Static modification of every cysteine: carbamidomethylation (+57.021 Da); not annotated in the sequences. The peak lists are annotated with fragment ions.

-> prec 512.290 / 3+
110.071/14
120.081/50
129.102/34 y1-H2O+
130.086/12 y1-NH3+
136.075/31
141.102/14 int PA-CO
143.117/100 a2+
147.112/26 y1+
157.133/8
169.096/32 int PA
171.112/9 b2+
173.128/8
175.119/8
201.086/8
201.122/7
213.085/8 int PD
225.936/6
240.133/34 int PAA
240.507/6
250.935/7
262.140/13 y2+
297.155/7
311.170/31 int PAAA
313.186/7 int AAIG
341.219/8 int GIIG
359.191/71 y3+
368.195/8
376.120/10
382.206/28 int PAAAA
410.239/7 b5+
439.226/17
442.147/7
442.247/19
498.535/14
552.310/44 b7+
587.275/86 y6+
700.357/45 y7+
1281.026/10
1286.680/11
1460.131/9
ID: GIPAAAAIGIIGGNPDK
Certainty: confident, 99%
Elemental formula: C68H115N19O21
Bond coverage: 8 of 16
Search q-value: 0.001
Protein match: UPF0597 protein HMPREF9195_02031 (HMPREF9195_02031, A0AA87TFR5)
Location: 74-90
Neutral mass: 1533.848 Da
Residues whose order the peaks leave open: G1-I2, P3-A5, I8-I10, G12-N14

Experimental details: Experimental condition: material: cell pellet. Digest: trypsin. Instrument for these spectra: Q Exactive.